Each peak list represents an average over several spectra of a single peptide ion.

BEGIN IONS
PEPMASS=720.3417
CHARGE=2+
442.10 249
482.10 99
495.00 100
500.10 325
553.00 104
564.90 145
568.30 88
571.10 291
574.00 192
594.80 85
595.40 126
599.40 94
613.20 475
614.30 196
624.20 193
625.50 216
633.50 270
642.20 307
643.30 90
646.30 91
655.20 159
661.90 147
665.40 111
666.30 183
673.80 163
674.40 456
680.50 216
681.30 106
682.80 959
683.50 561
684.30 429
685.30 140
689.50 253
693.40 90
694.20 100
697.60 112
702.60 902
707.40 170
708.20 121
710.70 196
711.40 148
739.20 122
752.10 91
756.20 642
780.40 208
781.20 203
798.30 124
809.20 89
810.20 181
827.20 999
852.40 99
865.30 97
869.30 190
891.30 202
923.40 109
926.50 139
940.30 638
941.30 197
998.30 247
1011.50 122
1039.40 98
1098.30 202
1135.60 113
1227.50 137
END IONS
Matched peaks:
442.10,y4
571.10,y5 +E
642.20,y6 +A
756.20,y7 +N
827.20,y8 +A
940.30,y9 +I
1098.30,y11 +SA
1227.50,y12 +E
500.10,b5
613.20,b6 +I
798.30,b8 +AN
869.30,b9 +A
1135.60,b11 +EH
682.80,b13^2 +ND
739.20,y7-NH3
809.20,y8-H2O
810.20,y8-NH3
482.10,b5-H2O
666.30,b7-H2O
780.40,b8-H2O
711.40,p-H2O^2
643.30,y6 13C
941.30,y9 13C
Potential peptides:
  VLESAIANAEHNDG (prob. 99%)
Modified residues: none | Monoisotopic mass: 1438.6688 Da | Explained intensity: 47% | Bonds covered: 10 of 13 | Source protein: Large ribosomal subunit protein uL22 (rplV, P61175)

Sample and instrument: The sample was sourced from Escherichia coli. The method of fragmentation was CID. Fragment m/z values are accurate only to about 0.5.